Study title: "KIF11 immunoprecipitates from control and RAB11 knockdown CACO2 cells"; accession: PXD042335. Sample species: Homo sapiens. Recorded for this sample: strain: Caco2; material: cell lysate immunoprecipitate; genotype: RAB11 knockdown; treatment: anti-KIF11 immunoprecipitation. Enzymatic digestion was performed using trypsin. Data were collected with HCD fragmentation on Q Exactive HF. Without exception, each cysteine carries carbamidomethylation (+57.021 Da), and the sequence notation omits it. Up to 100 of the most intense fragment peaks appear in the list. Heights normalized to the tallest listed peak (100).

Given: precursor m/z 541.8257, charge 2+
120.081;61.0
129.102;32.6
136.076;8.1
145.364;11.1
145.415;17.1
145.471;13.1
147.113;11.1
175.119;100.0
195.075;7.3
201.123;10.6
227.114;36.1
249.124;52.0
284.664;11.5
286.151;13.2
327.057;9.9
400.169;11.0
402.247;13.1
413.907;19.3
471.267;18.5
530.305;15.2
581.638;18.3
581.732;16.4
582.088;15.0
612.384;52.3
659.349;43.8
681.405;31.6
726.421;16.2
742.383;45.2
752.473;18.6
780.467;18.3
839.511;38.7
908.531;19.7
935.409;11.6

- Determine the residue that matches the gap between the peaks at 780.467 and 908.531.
  The gap equals 128.064 and corresponds to glutamine (Q), which has a residue mass of 128.059.

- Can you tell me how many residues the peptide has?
  9 residues long.

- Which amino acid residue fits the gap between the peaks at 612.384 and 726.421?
  Taking the difference yields 114.037, in agreement with asparagine (N), residue mass 114.043.

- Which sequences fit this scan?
    SRLNPLVQR 0.99

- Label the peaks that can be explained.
  175.119: y1, 612.384: y5, 839.511: y7, 227.114: b2-NH3, 681.405: b6, 908.531: b8, 752.473: a7, 471.267: b4, 780.467: b7, 726.421: y6, 286.151: y2-NH3, 402.247: y3, 284.664: b5++

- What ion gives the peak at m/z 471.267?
  m/z 471.267 is labelled b4, which refers to the first 4 residues (SRLN), charge 1+.

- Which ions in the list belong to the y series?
  y1, y3, y5, y6 and y7.